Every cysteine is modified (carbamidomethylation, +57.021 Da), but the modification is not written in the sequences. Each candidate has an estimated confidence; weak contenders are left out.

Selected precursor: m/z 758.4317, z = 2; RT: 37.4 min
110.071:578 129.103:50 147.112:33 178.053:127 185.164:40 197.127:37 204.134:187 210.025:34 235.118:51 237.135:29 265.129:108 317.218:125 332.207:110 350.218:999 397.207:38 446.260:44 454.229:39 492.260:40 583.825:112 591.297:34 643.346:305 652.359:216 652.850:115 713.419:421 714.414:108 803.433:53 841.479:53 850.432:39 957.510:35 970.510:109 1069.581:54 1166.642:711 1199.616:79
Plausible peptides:
  IVHPVEGAPGIELGK, 0.99
PTMs: none | Elemental formula: C69H114N18O20 | Mass error: +2.1 ppm | Backbone bonds with an ion: 11 of 14 | Protein: Citrate synthase (RAM_43260, A0A9R0P6E0) | Location: 28-42 | Protein's organism: Amycolatopsis mediterranei
Ion assignments:
350.218  b3
1166.642  y12
110.071  immonium H
713.419  y7
643.346  y13-H2O++
652.359  y13++
204.134  y2
317.218  y3
583.825  y12++
332.207  b3-H2O
970.510  y10
1069.581  y11
803.433  b8
841.479  y9
235.118  internal HP
129.103  y1-H2O
446.260  y4
185.164  a2
454.229  internal PVEGA
397.207  internal PGIE
197.127  internal PV
957.510  b10
147.112  y1
237.135  internal VH

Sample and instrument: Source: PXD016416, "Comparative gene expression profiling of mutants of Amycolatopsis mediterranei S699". The sample was obtained from Amycolatopsis mediterranei S699. Sample details: material: cells. Enzyme used for proteolysis: trypsin. Mass spectrometer used: Q Exactive.